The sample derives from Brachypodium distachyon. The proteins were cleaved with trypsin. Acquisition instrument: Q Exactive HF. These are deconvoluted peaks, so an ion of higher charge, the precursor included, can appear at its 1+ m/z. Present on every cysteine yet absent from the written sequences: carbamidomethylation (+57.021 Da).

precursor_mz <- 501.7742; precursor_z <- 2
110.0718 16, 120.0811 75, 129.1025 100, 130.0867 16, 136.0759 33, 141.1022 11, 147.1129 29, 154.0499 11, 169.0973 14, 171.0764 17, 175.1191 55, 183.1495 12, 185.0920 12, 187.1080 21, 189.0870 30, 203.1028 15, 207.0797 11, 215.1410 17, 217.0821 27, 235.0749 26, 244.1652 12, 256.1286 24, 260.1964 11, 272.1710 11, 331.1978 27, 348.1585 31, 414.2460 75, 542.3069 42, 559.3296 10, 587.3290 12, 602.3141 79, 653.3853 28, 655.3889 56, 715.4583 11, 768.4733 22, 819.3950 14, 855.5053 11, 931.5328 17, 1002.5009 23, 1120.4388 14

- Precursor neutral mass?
  1001.534 Da; that is (m/z − 1.00728) times 2.

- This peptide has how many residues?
  Its length is 9 residues.

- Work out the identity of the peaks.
  175.1191,y_1 +R
414.2460,y_4 +PAA
542.3069,y_5 +Q
655.3889,y_6 +L
768.4733,y_7 +L
855.5053,y_8 +S
235.0749,b_2 +M(ox)S
348.1585,b_3 +L
171.0764,b_2-64
207.0797,a_2

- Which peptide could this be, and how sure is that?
  M(ox)SLLQPAAR - firm

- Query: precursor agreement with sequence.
  The computed m/z is 501.7737; the error is therefore +1.0 ppm.

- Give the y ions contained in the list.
  y1, y4, y5, y6, y7 and y8.